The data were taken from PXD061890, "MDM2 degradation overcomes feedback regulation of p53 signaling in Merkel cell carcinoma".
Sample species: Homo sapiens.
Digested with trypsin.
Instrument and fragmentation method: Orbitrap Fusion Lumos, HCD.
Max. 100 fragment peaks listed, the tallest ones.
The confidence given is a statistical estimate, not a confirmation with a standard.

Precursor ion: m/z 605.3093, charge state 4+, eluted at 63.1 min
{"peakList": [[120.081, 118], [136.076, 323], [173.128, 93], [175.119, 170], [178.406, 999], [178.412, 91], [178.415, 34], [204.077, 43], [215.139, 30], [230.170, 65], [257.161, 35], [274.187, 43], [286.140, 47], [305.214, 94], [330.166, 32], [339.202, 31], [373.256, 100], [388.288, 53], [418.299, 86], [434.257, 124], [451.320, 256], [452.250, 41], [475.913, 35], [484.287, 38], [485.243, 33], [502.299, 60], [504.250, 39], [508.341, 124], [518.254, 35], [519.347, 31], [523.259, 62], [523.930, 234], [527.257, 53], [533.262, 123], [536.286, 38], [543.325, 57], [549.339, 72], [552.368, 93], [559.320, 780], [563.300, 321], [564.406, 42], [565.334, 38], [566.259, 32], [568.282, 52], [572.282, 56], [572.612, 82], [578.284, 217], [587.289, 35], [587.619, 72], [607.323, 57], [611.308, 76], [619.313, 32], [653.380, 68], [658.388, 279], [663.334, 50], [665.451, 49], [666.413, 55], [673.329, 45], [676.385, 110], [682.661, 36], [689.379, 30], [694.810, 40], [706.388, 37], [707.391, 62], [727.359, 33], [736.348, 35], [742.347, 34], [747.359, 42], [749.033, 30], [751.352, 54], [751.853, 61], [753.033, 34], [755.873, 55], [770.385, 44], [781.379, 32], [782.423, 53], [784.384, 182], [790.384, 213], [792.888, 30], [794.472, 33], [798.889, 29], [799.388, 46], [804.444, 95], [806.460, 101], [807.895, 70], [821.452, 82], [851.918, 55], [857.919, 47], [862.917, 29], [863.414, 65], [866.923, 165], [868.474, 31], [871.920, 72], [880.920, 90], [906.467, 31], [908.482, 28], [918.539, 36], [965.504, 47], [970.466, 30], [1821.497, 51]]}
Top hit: [TMTpro]-EELQLLQEQGSYVGEVVR + a calcium ion in place of two protons (+37.947 Da) (site open), probability 0.90
Organism: Homo sapiens
Observed mass: 2417.208 Da
Assignments:
136.08 → immonium Y
175.12 → y1
257.16 → y2-NH3
274.19 → y2
286.14 → internal-VGE
305.21 → cleaved tag
373.26 → y3
434.26 → b1
484.29 → y4-H2O
502.30 → y4
559.32 → y5
563.30 → b2
658.39 → y6
676.39 → b3
694.81 → y12(2+)
742.35 → y13-H2O(2+)
751.35 → y13(2+)
751.85 → y13(2+) iso1
798.89 → y14-H2O(2+)
799.39 → y14-NH3(2+)
804.44 → b4
807.90 → y14(2+)
821.45 → y7
862.92 → y15-H2O(2+)
863.41 → y15-NH3(2+)
871.92 → y15(2+)
908.48 → y8
965.50 → y9